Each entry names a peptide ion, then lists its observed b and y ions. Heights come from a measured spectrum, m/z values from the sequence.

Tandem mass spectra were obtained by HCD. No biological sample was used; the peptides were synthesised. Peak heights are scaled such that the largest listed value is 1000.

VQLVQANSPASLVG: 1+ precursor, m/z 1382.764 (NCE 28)
(228.134, 140) [b2] / (341.218, 320) [b3] / (440.287, 200) [b4] / (543.314, 560) [y6] / (568.345, 190) [b5] / (630.346, 180) [y7] / (639.382, 380) [b6] / (744.389, 130) [y8] / (753.425, 230) [b7] / (815.426, 150) [y9] /
(840.457, 1000) [b8] / (943.484, 310) [y10] / (1008.547, 230) [b10] / (1042.553, 80) [y11] / (1095.579, 240) [b11] / (1155.637, 60) [y12] / (1208.663, 360) [b12] / (1307.732, 460) [b13]

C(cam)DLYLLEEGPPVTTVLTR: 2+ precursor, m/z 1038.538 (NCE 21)
(175.119, 91) [y1] / (389.149, 91) [b3] / (389.251, 91) [y3] / (552.212, 182) [b4] / (665.296, 364) [b5] / (778.380, 273) [b6] / (907.423, 364) [b7] / (983.588, 1000) [y9] / (1036.466, 364) [b8] / (1040.610, 909) [y10] /
(1093.487, 545) [b9] / (1169.652, 455) [y11] / (1298.695, 364) [y12] / (1411.779, 273) [y13] / (1524.863, 182) [y14] / (1687.927, 91) [y15]

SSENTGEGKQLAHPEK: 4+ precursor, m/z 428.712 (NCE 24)
(147.113, 121) [y1] / (175.071, 849) [b2] / (187.108, 61) [y3^2] / (255.637, 61) [y4^2] / (291.156, 30) [y5^2] / (336.526, 242) [y9^3] / (347.698, 30) [y6^2] / (373.208, 636) [y3] / (398.547, 182) [y11^3] / (411.727, 61) [y7^2] /
(432.230, 394) [y12^3] / (470.244, 727) [y13^3] / (475.775, 30) [y8^2] / (504.285, 485) [y9^2] / (510.267, 242) [y4] / (513.258, 818) [y14^3] / (522.578, 61) [b15^3] / (542.269, 1000) [y15^3] / (568.807, 151) [y10^2] / (581.304, 273) [y5] /
(597.317, 939) [y11^2] / (647.841, 788) [y12^2] / (694.388, 121) [y6] / (704.863, 909) [y13^2] / (769.384, 30) [y14^2] / (822.447, 91) [y7]

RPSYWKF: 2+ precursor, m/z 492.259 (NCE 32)
(166.086, 140) [y1] / (254.161, 40) [b2] / (294.181, 140) [y2] / (341.193, 50) [b3] / (345.672, 30) [b5^2] / (409.719, 30) [b6^2] / (504.257, 510) [b4] / (690.336, 1000) [b5] / (818.431, 180) [b6] / (827.409, 20) [y6]